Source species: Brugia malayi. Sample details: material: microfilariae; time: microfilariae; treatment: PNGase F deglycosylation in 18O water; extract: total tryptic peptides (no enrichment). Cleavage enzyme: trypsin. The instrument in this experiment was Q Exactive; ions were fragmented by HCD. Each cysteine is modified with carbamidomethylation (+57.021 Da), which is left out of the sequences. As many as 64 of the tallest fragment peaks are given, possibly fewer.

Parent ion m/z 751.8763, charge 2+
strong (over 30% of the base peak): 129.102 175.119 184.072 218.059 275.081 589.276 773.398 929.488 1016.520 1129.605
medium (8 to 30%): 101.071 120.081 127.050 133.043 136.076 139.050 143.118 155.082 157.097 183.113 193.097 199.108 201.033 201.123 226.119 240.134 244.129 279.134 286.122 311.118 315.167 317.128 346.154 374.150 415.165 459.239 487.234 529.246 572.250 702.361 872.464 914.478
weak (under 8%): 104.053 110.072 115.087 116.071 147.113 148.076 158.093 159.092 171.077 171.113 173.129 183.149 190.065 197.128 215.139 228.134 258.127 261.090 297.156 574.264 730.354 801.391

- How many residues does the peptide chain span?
  It contains 15 residues.

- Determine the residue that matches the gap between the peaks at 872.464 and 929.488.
  The spacing comes out at 57.024. That corresponds to glycine (G), residue mass 57.021.

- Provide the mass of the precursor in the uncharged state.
  Multiplying (m/z − 1.00728) by 2 gives a neutral mass of 1501.738 Da.

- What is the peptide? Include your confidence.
  GCGVLSGVAIPGMER
Assignment confidence: 99%

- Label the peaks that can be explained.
  m/z 175.119: y1
m/z 589.276: y5
m/z 702.361: y6
m/z 773.398: y7
m/z 872.464: y8
m/z 929.488: y9
m/z 1016.520: y10
m/z 1129.605: y11
m/z 218.059: b2
m/z 275.081: b3
m/z 374.150: b4
m/z 487.234: b5
m/z 574.264: b6
m/z 730.354: b8
m/z 801.391: b9
m/z 914.478: b10
m/z 158.093: y1-NH3
m/z 572.250: y5-NH3
m/z 190.065: a2
m/z 346.154: a4
m/z 459.239: a5
m/z 129.102: int. GV-CO
m/z 143.118: int. VA-CO
m/z 155.082: int. PG
m/z 157.097: int. GV
m/z 171.113: int. VA
m/z 173.129: int. LS-CO
m/z 183.113: int. LS-H2O
m/z 201.123: int. LS
m/z 226.119: int. SGV-H2O
m/z 228.134: int. GVA
m/z 244.129: int. SGV
m/z 261.090: int. ME
m/z 286.122: int. PGM
m/z 315.167: int. SGVA
m/z 317.128: int. CGV
m/z 415.165: int. PGME
m/z 104.053: immonium M
m/z 133.043: immonium C(cam)